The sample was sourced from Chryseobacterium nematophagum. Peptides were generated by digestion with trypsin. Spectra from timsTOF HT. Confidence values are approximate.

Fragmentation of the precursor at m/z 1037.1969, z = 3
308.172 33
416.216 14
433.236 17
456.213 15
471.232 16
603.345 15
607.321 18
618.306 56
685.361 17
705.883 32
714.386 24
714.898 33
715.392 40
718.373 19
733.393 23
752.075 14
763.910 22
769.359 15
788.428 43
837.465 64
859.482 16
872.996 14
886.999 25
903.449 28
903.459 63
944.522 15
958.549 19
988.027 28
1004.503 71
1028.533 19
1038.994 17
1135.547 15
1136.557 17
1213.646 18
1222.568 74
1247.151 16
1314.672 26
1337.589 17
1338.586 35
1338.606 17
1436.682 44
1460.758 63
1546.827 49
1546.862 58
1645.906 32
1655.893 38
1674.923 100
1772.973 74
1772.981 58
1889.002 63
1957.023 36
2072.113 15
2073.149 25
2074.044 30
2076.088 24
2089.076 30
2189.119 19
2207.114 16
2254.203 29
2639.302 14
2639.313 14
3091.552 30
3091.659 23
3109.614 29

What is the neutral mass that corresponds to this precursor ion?
3108.569 Da, from (m/z − 1.00728) × 3.

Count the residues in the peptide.
Number of residues: 28.

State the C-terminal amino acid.
K = lysine.

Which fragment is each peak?
y4	433.236
y6	603.345
y7	718.373
y9	903.449
y10	1004.503
y11	1135.547
y12	1222.568
y13	1337.589
y14	1436.682
y24	2639.313
b3	308.172
b4	471.232
b5	618.306
b7	859.482
b10	1213.646
b10^2+	607.321
b11	1314.672
b12^2+	714.386
b14^2+	837.465
b15	1772.973
b15^2+	886.999
b16^2+	944.522
b17^2+	988.027
b19	2207.114
y4-NH3	416.216
b12-NH3^2+	705.883
b14-H2O	1655.893
b17-H2O	1957.023
b18-NH3	2089.076
b19-H2O	2189.119
y11 iso1	1136.557

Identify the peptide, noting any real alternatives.
1) AVHYFIKPQETLFVVDSMTGQDAVNTAK: almost certain, 99%

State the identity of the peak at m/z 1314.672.
m/z 1314.672 is identified as b11, representing the first 11 residues (AVHYFIKPQET), charge 1+.

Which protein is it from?
Signal recognition particle protein (ffh, A0A3M7L6I7), residues 206 to 233.

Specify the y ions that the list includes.
y4, y6, y7, y9, y10, y11, y12, y13, y14 and y24.

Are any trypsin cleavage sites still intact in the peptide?
None were missed.